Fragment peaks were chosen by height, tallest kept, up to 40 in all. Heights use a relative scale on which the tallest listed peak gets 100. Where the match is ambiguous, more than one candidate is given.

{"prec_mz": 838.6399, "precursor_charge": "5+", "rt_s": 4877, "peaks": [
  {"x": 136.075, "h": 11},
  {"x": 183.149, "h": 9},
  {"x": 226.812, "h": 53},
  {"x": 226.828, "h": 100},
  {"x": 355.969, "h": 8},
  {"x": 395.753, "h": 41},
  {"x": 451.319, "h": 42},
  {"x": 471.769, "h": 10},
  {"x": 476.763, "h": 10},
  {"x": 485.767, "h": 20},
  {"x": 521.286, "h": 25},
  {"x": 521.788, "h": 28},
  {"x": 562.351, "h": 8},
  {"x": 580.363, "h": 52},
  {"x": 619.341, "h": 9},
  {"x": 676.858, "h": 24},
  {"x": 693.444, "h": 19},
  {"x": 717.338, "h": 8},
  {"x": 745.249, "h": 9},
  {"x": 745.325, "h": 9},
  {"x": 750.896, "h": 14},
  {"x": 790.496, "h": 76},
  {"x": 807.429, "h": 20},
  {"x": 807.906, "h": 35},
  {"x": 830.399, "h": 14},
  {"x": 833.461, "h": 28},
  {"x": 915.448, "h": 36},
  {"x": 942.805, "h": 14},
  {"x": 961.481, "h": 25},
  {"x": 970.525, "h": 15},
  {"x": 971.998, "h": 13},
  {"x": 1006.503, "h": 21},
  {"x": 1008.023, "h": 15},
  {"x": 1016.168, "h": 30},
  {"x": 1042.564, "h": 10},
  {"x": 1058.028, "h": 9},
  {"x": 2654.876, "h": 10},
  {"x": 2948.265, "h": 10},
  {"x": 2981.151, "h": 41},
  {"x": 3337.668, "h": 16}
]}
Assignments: {"Y immonium": 136.075, "y4++": 395.753, "y1": 451.319, "b6-H2O++": 476.763, "b6++": 485.767, "b7++": 521.286, "b7++ isotope": 521.788, "y2-H2O": 562.351, "y2": 580.363, "b9++": 619.341, "b10++": 676.858, "y3": 693.444, "y4": 790.496, "b12++": 807.906, "b5": 833.461, "b14++": 915.448, "b6": 970.525, "b15++": 971.998, "b17++": 1058.028}
Rank 1: (+304.21)-IENATHAPVDFDTNIATTITAHDAGYINQPLEK(+304.21)
Probability correct: 0.90
PTMs: a TMTpro tag on the N-terminus and a TMTpro tag on K33; Explained intensity: 53%; Precursor neutral mass: 4188.163 Da

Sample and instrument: Digest: trypsin. Acquisition was done on Orbitrap Fusion Lumos.